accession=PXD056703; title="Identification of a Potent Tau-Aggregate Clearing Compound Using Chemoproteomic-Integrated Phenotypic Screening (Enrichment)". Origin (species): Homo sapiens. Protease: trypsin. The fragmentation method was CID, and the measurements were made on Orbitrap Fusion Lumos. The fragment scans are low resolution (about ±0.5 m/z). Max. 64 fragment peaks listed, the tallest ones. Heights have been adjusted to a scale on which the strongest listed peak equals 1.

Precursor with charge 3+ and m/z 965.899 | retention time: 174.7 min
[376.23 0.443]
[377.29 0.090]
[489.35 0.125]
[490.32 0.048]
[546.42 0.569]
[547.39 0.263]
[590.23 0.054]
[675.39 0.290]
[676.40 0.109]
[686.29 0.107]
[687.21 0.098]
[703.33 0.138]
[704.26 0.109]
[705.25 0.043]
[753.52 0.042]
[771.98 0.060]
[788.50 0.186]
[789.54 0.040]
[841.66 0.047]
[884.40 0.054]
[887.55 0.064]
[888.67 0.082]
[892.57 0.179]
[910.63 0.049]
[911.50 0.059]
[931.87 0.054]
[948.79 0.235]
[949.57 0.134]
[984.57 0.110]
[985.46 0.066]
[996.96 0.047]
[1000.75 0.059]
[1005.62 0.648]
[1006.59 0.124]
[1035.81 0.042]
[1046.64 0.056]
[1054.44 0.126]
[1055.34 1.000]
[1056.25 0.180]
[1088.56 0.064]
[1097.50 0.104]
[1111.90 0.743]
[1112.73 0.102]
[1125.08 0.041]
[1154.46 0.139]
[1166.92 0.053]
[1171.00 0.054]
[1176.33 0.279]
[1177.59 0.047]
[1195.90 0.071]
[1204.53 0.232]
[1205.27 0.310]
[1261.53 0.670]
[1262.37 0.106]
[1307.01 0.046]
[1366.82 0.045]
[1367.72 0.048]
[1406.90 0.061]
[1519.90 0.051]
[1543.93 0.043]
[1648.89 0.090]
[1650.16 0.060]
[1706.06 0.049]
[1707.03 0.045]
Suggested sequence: SM[Oxidation]AGNIIPAIATTNAVIAGLIVLEGLK[TMT6plex]
Reliability: highly likely, 90%
Mods: oxidation on M2 and a TMT 6/10/11-plex tag on K27; Calculated monoisotopic mass: 2894.6718 Da; Intensity explained: 35%; Cleavages seen: 10 of 26; From protein: SUMO-activating enzyme subunit 2 (UBA2, Q9UBT2); Stretches of unproven order: S1-I6, P8-I10, A11-L20
Marked peaks: y3 = 546.42, y1 = 376.23, y4 = 675.39, y3 13C = 547.39, b20++ = 948.79, b25++ = 1204.53, y5 = 788.50, b7 = 703.33, b22++ = 1054.44, y2 = 489.35, b10 = 984.57, y4 13C = 676.40, b7-NH3 or b14++ = 686.29, y20++ = 1097.50, y1 13C = 377.29, b10 13C = 985.46, y6 = 887.55, y7 = 1000.75, b6 = 590.23, y2 13C = 490.32, y5 13C = 789.54